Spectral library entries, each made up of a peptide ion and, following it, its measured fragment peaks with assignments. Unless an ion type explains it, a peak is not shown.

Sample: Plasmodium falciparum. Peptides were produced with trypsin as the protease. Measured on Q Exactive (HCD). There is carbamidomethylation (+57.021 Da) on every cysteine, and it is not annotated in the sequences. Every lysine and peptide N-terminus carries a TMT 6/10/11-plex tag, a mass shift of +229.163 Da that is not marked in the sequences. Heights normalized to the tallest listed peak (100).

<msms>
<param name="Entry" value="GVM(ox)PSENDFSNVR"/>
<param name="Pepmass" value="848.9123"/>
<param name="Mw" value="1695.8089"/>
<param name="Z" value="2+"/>
<msms>
<Peak MZ="358.265" int="100.0" label="a2"/>
<Peak MZ="622.331" int="62.4" label="y5"/>
<Peak MZ="230.170" int="49.2" label="whole tag"/>
<Peak MZ="386.260" int="43.9" label="b2"/>
<Peak MZ="287.192" int="43.0" label="b1"/>
<Peak MZ="175.119" int="39.6" label="y1"/>
<Peak MZ="816.912" int="32.9" label="prec-CH4SO++"/>
<Peak MZ="469.297" int="25.2" label="b3-CH4SO"/>
<Peak MZ="1164.528" int="22.3" label="y10"/>
<Peak MZ="1011.495" int="19.5" label="b8-CH4SO"/>
<Peak MZ="120.081" int="19.1" label="immonium F"/>
<Peak MZ="1247.565" int="12.5" label="y11-CH4SO"/>
<Peak MZ="533.296" int="11.1" label="b3"/>
<Peak MZ="851.401" int="11.0" label="y7"/>
<Peak MZ="259.197" int="8.8" label="a1"/>
<Peak MZ="371.204" int="8.6" label="y3-NH3"/>
<Peak MZ="543.205" int="8.2" label="internal PSEND"/>
<Peak MZ="274.187" int="8.2" label="y2"/>
<Peak MZ="158.092" int="8.1" label="y1-NH3"/>
<Peak MZ="782.425" int="7.8" label="b6-CH4SO"/>
<Peak MZ="475.262" int="6.7" label="y4"/>
<Peak MZ="653.382" int="6.1" label="b5-CH4SO"/>
<Peak MZ="202.082" int="5.9" label="internal SN"/>
<Peak MZ="257.161" int="5.8" label="y2-NH3"/>
<Peak MZ="980.445" int="5.4" label="y8"/>
<Peak MZ="1067.475" int="4.7" label="y9"/>
<Peak MZ="186.124" int="4.3" label="internal NV-CO"/>
<Peak MZ="737.358" int="4.0" label="y6"/>
<Peak MZ="388.230" int="4.0" label="y3"/>
<Peak MZ="112.087" int="3.7" label="immonium R-NH3"/>
<Peak MZ="235.108" int="3.6" label="internal FS"/>
<Peak MZ="458.236" int="3.5" label="y4-NH3"/>
<Peak MZ="1146.519" int="3.5" label="y10-H2O"/>
<Peak MZ="349.151" int="3.5" label="internal FSN"/>
<Peak MZ="896.469" int="3.4" label="b7-CH4SO"/>
<Peak MZ="1359.637" int="3.4" label="b11-CH4SO"/>
<Peak MZ="834.374" int="3.3" label="y7-NH3"/>
<Peak MZ="214.119" int="3.2" label="internal NV"/>
<Peak MZ="604.320" int="3.2" label="y5-H2O"/>
<Peak MZ="605.304" int="3.0" label="y5-NH3"/>
</msms>
</msms>
Est. probability: 99%